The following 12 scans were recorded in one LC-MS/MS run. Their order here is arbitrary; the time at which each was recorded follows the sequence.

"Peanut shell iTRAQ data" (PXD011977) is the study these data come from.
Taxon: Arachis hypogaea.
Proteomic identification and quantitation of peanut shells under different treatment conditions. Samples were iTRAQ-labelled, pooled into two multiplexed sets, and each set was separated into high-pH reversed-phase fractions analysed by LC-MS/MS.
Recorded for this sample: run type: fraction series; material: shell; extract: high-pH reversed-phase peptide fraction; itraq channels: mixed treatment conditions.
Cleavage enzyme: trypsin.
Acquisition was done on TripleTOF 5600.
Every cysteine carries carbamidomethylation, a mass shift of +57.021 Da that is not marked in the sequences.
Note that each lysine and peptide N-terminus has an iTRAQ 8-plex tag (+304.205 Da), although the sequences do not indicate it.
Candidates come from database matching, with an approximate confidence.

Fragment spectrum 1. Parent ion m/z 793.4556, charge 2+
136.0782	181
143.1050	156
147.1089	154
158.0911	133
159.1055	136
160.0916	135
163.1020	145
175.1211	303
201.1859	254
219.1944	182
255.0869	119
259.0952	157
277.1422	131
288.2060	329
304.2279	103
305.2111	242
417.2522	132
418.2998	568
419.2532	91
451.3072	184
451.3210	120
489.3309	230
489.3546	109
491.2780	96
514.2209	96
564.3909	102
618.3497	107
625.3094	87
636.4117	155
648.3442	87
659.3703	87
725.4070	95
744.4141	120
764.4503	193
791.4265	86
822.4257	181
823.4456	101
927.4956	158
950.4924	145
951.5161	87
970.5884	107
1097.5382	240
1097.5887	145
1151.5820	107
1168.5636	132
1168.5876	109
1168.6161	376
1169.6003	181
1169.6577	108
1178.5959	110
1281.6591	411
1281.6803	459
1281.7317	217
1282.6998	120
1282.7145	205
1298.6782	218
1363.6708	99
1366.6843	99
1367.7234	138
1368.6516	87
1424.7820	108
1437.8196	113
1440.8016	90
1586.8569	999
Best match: LAFQYLEELR, probability 99%
Annotated peaks:
Y immonium 136.0782
y1-NH3 158.0911
y1 175.1211
y2 288.2060
whole tag 305.2111
y3 417.2522
b1 418.2998
b2 489.3309
b3 636.4117
y5 659.3703
b4 764.4503
y6 822.4257
y7 950.4924
y9-NH3 1151.5820
y9 1168.5876
b7 1169.6577
b8-NH3 1281.6591
b8 1298.6782
RT (min): 46.9

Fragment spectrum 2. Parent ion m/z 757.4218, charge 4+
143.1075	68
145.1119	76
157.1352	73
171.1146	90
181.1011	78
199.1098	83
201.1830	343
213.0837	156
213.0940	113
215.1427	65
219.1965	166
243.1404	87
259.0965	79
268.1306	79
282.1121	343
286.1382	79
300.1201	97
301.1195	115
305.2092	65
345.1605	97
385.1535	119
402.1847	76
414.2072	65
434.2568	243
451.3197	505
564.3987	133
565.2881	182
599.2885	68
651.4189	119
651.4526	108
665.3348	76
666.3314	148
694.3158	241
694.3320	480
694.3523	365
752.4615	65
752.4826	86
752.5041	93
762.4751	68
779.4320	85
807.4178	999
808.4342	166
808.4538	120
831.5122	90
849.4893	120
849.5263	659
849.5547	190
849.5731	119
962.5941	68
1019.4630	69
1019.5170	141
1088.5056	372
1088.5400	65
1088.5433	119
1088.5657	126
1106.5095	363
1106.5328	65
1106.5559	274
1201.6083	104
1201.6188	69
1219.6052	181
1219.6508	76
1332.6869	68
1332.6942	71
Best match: EMELPDSILALEGNFTLPTSLK, probability 99%
Annotated peaks:
internal PD 213.0837
internal PTS 286.1382
whole tag 305.2092
b1 434.2568
y1 451.3197
y2 564.3987
b2 565.2881
y3 651.4189
a3 666.3314
b3 694.3320
y4 752.4826
b4 807.4178
y5-H2O 831.5122
y5 849.5263
y6 962.5941
b6 1019.5170
b7-H2O 1088.5400
b7 1106.5328
b8-H2O 1201.6083
b8 1219.6052
b9 1332.6942
RT (min): 58.0

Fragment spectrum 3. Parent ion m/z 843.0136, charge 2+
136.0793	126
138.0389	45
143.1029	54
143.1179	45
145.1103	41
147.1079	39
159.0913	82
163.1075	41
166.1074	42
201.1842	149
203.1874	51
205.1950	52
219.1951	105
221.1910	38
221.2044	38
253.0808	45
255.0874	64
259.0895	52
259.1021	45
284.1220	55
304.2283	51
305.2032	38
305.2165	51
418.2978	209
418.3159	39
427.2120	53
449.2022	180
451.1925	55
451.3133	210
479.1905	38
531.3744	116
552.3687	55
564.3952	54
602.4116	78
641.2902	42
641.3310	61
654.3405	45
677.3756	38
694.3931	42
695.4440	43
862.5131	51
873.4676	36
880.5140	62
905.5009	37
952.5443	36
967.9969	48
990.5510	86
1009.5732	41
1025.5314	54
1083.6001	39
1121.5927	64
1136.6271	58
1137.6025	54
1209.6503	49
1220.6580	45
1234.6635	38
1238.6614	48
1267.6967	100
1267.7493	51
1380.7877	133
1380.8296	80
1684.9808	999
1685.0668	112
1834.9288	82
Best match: ILAMEQMLK, probability 99%
Annotated peaks:
b1 418.2978
y1 451.3133
b2 531.3744
y2 564.3952
b3 602.4116
y3 695.4440
b5 862.5131
y5 952.5443
b6 990.5510
y6 1083.6001
b7 1121.5927
y7-H2O 1136.6271
y7-NH3 1137.6025
b8 1234.6635
y8 1267.6967
parent 1684.9808
RT (min): 46.0

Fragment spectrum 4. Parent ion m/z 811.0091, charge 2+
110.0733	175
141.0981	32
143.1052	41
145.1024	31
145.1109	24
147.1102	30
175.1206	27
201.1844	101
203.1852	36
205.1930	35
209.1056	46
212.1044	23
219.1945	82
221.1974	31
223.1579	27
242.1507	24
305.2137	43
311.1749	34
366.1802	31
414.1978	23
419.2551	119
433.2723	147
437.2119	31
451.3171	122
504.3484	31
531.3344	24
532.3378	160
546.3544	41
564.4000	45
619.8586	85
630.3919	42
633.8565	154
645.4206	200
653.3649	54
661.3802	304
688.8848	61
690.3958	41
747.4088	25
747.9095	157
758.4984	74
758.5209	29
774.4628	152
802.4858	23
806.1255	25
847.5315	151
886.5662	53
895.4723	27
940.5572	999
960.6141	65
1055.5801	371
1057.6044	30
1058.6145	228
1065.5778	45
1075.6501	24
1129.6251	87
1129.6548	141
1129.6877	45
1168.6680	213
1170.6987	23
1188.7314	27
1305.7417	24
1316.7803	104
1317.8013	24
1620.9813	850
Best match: QLDLPWLK, probability 99%
Annotated peaks:
whole tag 305.2137
b1 433.2723
y1 451.3171
b2 546.3544
y2 564.4000
b3 661.3802
b4 774.4628
parent-NH3(2+) 802.4858
y4 847.5315
y5 960.6141
b6 1057.6044
y6-NH3 1058.6145
y6 1075.6501
b7 1170.6987
y7 1188.7314
parent 1620.9813
RT (min): 37.2

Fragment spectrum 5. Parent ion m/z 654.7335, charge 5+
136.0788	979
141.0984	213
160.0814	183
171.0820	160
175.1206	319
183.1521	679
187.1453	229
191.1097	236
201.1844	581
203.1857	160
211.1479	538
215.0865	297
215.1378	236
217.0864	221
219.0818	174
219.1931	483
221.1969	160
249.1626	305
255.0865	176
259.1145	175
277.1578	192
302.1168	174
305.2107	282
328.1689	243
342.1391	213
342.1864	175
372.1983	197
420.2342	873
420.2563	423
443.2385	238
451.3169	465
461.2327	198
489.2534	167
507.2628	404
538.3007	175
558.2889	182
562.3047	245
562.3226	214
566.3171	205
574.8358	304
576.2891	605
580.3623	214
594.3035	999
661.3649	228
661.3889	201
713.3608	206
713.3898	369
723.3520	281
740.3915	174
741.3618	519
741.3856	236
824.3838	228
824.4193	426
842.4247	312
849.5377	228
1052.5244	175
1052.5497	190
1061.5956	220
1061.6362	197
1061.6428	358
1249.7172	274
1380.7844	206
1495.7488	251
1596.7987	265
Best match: DSSFTPLMTLYLTDMTSPDEIKR, probability 99%
Annotated peaks:
y1 175.1206
whole tag 305.2107
b1 420.2342
b2-H2O 489.2534
b2 507.2628
a3 566.3171
y7(2+) 574.8358
b3-H2O 576.2891
b3 594.3035
b4-H2O 723.3520
b4 741.3618
b5-H2O 824.4193
b5 842.4247
y4 849.5377
b7 1052.5497
y6 1061.6362
y8 1249.7172
y10 1495.7488
y11 1596.7987
RT (min): 52.9

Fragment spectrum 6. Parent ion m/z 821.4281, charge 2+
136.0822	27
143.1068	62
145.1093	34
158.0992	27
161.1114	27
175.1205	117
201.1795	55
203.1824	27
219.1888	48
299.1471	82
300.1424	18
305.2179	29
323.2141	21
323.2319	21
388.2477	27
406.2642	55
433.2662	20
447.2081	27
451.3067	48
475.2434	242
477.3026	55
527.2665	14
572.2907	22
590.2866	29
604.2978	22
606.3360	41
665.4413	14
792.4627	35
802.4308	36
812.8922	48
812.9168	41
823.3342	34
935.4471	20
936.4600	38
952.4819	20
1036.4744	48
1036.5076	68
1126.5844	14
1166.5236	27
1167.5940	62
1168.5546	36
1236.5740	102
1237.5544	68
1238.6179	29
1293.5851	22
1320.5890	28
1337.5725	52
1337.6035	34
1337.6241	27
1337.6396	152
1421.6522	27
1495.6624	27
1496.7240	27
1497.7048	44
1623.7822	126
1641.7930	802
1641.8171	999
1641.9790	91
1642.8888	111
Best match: TAETLTMDYHR, probability 98%
Annotated peaks:
y1 175.1205
b1 406.2642
y3 475.2434
b2 477.3026
b3 606.3360
parent-NH3(2+) 812.8922
y7 935.4471
y8 1036.5076
b8 1167.5940
y10 1236.5740
RT (min): 11.9

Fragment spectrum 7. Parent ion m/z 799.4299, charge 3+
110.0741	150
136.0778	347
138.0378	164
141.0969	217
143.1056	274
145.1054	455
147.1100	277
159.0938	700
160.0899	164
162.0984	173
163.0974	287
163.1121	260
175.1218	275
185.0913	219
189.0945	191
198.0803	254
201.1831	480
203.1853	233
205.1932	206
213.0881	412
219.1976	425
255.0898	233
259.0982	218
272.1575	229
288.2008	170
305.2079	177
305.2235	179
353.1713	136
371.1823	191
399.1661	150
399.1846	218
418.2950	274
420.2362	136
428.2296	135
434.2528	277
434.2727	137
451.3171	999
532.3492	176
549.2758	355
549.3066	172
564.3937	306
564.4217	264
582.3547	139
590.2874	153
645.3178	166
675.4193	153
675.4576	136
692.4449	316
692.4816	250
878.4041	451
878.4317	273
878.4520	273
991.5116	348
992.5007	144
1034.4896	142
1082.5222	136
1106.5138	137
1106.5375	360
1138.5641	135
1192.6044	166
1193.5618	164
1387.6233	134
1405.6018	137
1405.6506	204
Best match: EDNTNIDSPDWIQIK, probability 99%
Annotated peaks:
W immonium 159.0938
internal PDW 399.1661
internal WIQ 428.2296
b1 434.2528
y1 451.3171
b2 549.2758
y2 564.3937
b3-H2O 645.3178
b5 878.4041
b6 991.5116
b7 1106.5375
b8 1193.5618
b10-H2O 1387.6233
b10 1405.6506
RT (min): 29.6

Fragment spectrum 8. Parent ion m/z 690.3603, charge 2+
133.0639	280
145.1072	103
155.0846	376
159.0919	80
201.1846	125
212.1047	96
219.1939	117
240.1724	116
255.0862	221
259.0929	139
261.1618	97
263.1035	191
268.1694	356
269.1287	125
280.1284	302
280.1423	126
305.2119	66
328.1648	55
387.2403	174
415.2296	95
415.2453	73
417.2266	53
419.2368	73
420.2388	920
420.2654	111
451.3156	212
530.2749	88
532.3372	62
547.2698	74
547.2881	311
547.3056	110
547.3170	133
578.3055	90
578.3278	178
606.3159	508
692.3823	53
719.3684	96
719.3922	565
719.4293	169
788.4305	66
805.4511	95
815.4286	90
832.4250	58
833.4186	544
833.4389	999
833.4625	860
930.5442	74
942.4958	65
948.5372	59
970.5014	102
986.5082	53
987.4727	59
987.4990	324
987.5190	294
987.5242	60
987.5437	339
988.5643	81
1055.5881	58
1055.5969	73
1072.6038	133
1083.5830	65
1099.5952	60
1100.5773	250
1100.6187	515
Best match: DWLNPGLFN, probability 99%
Annotated peaks:
W immonium 159.0919
internal NP 212.1047
y2-NH3 263.1035
y2 280.1284
whole tag 305.2119
internal PGLF 415.2296
b1 420.2388
y5 547.2881
a2 578.3278
b2 606.3159
b3 719.3922
a4 805.4511
b4-H2O 815.4286
b4 833.4389
b6-NH3 970.5014
b6 987.5190
a7 1072.6038
b7-NH3 1083.5830
b7 1100.6187
RT (min): 46.2

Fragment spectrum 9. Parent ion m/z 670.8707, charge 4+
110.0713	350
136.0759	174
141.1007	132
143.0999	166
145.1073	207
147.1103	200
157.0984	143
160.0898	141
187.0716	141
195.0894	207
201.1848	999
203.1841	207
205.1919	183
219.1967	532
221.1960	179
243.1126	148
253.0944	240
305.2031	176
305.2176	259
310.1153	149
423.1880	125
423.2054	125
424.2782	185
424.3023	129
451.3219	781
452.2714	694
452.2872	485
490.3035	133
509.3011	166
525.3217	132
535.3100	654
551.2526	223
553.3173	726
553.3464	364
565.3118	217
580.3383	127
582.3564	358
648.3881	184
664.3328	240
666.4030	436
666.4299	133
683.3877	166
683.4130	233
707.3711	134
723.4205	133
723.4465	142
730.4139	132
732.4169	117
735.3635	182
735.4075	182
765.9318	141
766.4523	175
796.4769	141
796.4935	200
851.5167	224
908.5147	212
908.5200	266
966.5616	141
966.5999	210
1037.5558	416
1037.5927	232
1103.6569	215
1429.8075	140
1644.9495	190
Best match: FTLGQGELAAGLDHGIITMK, probability 99%
Annotated peaks:
H immonium 110.0713
internal DHG 310.1153
a1 424.2782
y1 451.3219
b1 452.2872
b2-H2O 535.3100
y2 582.3564
b3 666.4030
y3 683.4130
b4 723.4465
y11(2+) 730.4139
y12(2+) 765.9318
y4 796.4935
b6 908.5147
y6 966.5999
b7 1037.5558
y7 1103.6569
RT (min): 42.1

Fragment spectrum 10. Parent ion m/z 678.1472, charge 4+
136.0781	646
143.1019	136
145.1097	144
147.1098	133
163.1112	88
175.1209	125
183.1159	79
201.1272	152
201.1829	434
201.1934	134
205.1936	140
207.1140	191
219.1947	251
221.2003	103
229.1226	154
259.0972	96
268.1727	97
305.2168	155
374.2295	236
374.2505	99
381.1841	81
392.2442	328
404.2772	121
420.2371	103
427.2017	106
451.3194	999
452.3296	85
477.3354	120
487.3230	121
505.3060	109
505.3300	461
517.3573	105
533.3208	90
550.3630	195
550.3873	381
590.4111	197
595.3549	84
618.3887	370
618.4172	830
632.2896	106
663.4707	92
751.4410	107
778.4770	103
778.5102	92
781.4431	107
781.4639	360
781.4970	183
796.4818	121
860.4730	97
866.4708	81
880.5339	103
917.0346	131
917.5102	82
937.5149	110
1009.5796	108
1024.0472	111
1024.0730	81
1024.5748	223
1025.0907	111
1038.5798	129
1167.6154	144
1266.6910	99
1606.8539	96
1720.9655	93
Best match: SLLYVETADRPGLLVDLVK, probability 99%
Annotated peaks:
Y immonium 136.0781
b1 392.2442
y1 451.3194
a2 477.3354
b2-H2O 487.3230
b2 505.3300
y2 550.3873
a3 590.4111
b3 618.4172
y3 663.4707
y4 778.5102
b4 781.4639
b13(2+) 860.4730
b5 880.5339
b14(2+) 917.0346
b6 1009.5796
b16(2+) 1024.0730
b12 1606.8539
RT (min): 45.3

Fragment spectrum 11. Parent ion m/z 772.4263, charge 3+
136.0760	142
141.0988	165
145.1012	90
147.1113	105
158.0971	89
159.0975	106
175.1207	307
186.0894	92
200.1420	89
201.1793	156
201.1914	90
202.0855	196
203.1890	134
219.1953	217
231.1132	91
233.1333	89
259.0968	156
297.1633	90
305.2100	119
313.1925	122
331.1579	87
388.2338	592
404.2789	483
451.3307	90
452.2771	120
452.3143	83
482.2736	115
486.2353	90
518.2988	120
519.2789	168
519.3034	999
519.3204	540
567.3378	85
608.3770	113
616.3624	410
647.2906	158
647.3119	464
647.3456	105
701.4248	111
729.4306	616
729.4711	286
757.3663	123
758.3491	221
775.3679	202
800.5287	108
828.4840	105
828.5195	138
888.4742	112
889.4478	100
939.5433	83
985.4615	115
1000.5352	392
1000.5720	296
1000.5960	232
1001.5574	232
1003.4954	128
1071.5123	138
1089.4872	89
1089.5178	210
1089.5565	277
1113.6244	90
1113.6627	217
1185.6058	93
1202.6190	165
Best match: VDPLVGDLLSNLQGSDGGVR, probability 99%
Annotated peaks:
y1 175.1207
internal QG 186.0894
y4 388.2338
b1 404.2789
y5-NH3 486.2353
b2 519.3034
b3 616.3624
y7 647.3119
b4 729.4306
y8-H2O 757.3663
y8-NH3 758.3491
y8 775.3679
b5 828.5195
y10-NH3 985.4615
b7 1000.5720
y11-H2O 1071.5123
y11 1089.5178
b8 1113.6627
y12-NH3 1185.6058
y12 1202.6190
RT (min): 54.8

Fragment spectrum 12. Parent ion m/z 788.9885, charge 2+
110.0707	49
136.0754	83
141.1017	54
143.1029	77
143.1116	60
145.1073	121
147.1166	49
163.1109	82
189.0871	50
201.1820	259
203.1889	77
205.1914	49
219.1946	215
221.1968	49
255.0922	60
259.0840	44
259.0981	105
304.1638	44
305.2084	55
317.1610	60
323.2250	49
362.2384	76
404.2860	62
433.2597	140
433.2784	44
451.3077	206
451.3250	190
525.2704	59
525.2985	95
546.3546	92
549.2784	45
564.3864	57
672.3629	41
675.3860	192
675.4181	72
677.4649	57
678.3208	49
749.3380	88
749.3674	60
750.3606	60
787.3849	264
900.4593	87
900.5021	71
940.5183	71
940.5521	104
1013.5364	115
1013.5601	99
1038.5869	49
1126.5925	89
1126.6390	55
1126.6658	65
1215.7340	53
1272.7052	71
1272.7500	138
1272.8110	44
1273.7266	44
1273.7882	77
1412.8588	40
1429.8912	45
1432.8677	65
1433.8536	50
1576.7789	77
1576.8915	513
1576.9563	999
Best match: GYFDLLIK, probability 99%
Annotated peaks:
Y immonium 136.0754
b1 362.2384
y1 451.3250
b2 525.2985
b3 672.3629
b4 787.3849
b5 900.4593
b6 1013.5601
b7 1126.6390
y7 1215.7340
parent 1576.9563
RT (min): 37.6